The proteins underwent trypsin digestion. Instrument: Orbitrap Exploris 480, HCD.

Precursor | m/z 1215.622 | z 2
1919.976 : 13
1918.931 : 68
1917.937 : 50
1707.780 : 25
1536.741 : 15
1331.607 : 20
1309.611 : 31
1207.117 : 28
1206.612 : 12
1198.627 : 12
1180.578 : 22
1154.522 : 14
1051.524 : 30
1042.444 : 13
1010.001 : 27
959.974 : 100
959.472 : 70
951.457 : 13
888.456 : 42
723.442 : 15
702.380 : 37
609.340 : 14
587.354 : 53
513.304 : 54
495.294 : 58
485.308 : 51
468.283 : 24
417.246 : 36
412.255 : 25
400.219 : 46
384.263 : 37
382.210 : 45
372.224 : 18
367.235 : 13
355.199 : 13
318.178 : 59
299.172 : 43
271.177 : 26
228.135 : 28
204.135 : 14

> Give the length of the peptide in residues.
A total of 23 residues.

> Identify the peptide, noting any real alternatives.
GLGALTPIGNNIEEYWDGLVNGK (99%)

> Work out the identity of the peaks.
204.135: y2, 228.135: b3, 271.177: a4, 299.172: b4, 318.178: y3, 382.210: PIGN internal, 384.263: a5, 400.219: y4-NH3, 412.255: b5, 417.246: y4, 485.308: a6, 495.294: b6-H2O, 513.304: b6, 587.354: y6, 609.340: PIGNNI internal, 702.380: y7, 723.442: b8, 888.456: y8, 959.472: y17++, 959.974: y17++ isotope, 1010.001: y18++, 1051.524: y9, 1180.578: y10, 1206.612: precursor-H2O++, 1207.117: precursor-NH3++, 1309.611: y11, 1536.741: y13, 1917.937: y17, 1918.931: y17 isotope

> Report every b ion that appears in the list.
b3, b4, b5, b6 and b8.